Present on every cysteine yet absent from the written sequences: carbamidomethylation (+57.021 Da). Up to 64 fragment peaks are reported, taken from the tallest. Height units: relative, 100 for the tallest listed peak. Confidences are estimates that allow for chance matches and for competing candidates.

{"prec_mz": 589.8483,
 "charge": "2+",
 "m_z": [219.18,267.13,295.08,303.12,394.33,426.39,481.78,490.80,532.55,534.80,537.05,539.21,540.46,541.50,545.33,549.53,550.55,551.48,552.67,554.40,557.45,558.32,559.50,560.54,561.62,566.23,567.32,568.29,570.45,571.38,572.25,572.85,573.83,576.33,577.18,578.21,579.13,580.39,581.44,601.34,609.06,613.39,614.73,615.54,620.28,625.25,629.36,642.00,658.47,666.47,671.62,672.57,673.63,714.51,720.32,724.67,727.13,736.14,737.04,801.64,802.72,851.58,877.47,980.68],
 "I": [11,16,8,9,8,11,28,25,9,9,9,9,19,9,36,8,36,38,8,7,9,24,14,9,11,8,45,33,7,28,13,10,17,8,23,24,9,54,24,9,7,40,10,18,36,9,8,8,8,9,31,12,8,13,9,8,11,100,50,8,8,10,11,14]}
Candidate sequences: {"VVEHNVLVAAK": 0.90}
Elemental formula: C53H91N15O15; Calculated monoisotopic mass: 1177.6819 Da; Source protein: PCI domain-containing protein (CHLRE_14g632775v5, A0A2K3CYU3); Residues: 392-402; Species: Chlamydomonas reinhardtii; Observed mass: 1177.682 Da; Order taken from the database: N5-K11
Annotated peaks:
426.39  y8++
490.80  y9++
540.46  y10++
580.39  p-H2O++
714.51  y7
851.58  y8
980.68  y9

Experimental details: The sample was taken from Chlamydomonas reinhardtii. Sample details: run type: fraction series; strain: UTEX 2337 (cell wall-less); material: whole cells; extract: nuclear extract (CelLytic PN kit); method: size exclusion fractionation (BioSep-SEC-s4000), Orbitrap Fusion; fraction: 27. Digestion was done with trypsin. Fragment m/z values are accurate only to about 0.5.